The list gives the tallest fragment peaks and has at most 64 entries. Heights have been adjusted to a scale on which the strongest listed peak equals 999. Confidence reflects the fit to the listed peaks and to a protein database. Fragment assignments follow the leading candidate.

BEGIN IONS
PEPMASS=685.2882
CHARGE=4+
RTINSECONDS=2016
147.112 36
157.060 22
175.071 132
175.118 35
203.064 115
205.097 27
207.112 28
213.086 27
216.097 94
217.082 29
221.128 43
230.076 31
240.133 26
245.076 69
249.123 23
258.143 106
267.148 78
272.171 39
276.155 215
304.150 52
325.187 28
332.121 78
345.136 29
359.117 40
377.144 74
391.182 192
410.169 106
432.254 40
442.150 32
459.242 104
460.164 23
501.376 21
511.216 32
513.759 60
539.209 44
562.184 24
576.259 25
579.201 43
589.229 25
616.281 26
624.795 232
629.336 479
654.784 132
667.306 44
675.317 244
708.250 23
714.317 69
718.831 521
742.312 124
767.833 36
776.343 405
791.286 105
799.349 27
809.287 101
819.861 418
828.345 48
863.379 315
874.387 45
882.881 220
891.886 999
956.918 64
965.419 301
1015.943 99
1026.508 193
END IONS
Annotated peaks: 147.112 -> y(1) +K, 432.254 -> y(3) +ER, 459.242 -> y(7)++, 624.795 -> y(10)++ +SED, 675.317 -> y(11)++ +T, 718.831 -> y(12)++ +S, 776.343 -> y(13)++ +D, 819.861 -> y(14)++ +S, 863.379 -> y(15)++ +S, 891.886 -> y(16)++ +G, 965.419 -> y(17)++ +F, 1015.943 -> y(18)++ +T, 203.064 -> b(2) +DS, 579.201 -> b(5) +FND, 708.250 -> b(6) +E, 809.287 -> b(7) +T, 616.281 -> y(10)-NH3++, 767.833 -> y(13)-NH3++, 882.881 -> y(16)-H2O++, 332.121 -> b(3)-H2O, 791.286 -> b(7)-H2O, 175.071 -> a(2), 205.097 -> int. FG, 217.082 -> int. SE, 221.128 -> int. TF-CO, 230.076 -> int. ND, 245.076 -> int. DE, 249.123 -> int. TF, 359.117 -> int. NDE, 377.144 -> int. FND, 460.164 -> int. NDET
ID: DSFNDETFGSSDSTSEDRAEEERK - very high
Mods: none; Elemental formula: C109H164N32O51; Monoisotopic mass: 2737.1223 Da; Precursor mass error: +0.5 ppm; Share of listed intensity explained: 66%; Bonds covered: 14 of 23

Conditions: The sample was taken from Arabidopsis thaliana. Proteolysis was carried out with trypsin.